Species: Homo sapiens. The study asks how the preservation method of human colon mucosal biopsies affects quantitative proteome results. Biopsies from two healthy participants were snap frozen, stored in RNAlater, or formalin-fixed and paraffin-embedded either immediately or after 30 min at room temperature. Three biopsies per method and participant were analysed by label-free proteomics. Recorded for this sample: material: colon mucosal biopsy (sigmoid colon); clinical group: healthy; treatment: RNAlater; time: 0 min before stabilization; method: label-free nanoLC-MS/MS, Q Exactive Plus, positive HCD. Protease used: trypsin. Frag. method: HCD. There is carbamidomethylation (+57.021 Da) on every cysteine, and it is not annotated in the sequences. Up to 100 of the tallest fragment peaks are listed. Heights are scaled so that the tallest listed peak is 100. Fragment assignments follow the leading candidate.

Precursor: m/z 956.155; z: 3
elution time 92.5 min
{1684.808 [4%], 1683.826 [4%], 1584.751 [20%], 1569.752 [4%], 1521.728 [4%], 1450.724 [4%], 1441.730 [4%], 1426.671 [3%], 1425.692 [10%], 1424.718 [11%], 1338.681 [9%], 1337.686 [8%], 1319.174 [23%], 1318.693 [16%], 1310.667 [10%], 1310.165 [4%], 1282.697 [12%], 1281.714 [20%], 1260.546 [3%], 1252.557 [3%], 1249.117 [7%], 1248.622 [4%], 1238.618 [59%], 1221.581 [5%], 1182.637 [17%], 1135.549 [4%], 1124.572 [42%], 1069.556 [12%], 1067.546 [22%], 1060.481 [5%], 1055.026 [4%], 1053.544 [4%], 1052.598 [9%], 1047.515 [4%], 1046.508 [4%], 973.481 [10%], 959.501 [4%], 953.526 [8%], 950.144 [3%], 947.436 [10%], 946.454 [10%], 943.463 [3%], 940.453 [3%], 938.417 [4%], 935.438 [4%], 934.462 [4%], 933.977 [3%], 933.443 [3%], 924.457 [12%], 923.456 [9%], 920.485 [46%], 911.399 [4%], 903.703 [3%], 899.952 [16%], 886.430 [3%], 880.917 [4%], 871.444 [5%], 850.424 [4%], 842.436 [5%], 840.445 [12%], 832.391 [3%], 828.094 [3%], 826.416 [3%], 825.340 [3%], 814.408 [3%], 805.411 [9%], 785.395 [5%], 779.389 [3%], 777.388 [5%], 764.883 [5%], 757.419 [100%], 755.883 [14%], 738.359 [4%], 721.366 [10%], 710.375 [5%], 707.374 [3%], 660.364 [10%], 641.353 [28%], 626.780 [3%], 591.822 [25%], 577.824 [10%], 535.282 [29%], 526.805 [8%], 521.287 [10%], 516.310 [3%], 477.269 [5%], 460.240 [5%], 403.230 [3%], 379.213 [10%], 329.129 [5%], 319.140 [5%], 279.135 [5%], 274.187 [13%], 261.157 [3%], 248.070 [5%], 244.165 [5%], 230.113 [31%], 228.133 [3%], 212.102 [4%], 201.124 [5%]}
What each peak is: 274.187 y2, 403.230 y3, 516.310 y4, 660.364 y6, 757.419 y7, 379.213 y7++, 920.485 y8, 1067.546 y9, 1124.572 y10, 1238.618 y11, 1337.686 y12, 1424.718 y13, 1584.751 y14, 1683.826 y15, 1318.693 y23++, 230.113 b2, 842.436 b7, 1069.556 b9, 535.282 b9++, 1182.637 b10, 591.822 b10++, 1281.714 b11, 641.353 b11++, 1441.730 b12, 721.366 b12++, 764.883 b13++, 814.408 b14++, 871.444 b15++, 899.952 b16++, 973.481 b17++, 1055.026 b18++, 1221.581 y11-NH3, 1310.165 y23-NH3++, 212.102 b2-H2O, 755.883 b13-H2O++, 805.411 b14-H2O++, 1046.508 b18-NH3++, 950.144 precursor-NH3+++, 201.124 int. SI, 228.133 int. NL, 248.070 int. CS, 319.140 int. NGF, 1310.667 y23-NH3++ 13C, 1338.681 y12 13C
Candidates: {"TQPLQHHNLLVCSVNGFYPGSIEVR with an M+1 precursor": 0.90}
Modified residues: only the fixed ones
Molecular formula: C127H197N37O37S
Calculated mass: 2864.4392 Da
Matched intensity: 68%
Bond coverage: 16 of 24
Source protein: HLA class II histocompatibility antigen, DR beta 4 chain (HLA-DRB4, P13762)
Position in protein: 135-159
Organism: Homo sapiens
Observed mass: 2865.443 Da (M+1 peak)
Stretches of unproven order: T1-Q2, P3-H7, N8-L9, G20-S21, V24-R25